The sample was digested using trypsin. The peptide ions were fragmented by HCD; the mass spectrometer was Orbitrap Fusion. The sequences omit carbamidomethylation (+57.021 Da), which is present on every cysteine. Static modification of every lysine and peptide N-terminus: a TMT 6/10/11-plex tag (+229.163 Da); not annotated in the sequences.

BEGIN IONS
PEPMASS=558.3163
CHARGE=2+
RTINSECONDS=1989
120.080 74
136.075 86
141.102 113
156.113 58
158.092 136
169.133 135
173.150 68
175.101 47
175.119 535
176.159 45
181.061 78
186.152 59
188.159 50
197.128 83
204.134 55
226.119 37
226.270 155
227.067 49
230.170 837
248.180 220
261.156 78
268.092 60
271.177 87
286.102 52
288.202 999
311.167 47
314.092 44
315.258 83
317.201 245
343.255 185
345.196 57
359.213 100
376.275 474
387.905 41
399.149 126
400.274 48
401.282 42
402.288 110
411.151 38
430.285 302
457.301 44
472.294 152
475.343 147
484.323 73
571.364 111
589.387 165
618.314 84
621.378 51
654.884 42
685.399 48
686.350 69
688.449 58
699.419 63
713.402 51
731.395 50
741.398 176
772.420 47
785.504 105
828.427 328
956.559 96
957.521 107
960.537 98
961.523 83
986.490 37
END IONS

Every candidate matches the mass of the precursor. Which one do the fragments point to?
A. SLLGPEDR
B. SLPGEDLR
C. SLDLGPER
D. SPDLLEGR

Choose B, SLPGEDLR. Matches among the b and y ions: 4 for A, 7 for B, 4 for C and 2 for D.

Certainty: fairly high
Matched peaks: [(288.202, "y(2)"), (230.170, "cleaved tag"), (175.119, "y(1)"), (828.427, "b(6)"), (430.285, "b(2)"), (317.201, "b(1)"), (158.092, "y(1)-NH3"), (399.149, "internal-PGED"), (402.288, "a(2)"), (271.177, "y(2)-NH3"), (686.350, "y(6)"), (713.402, "b(5)")]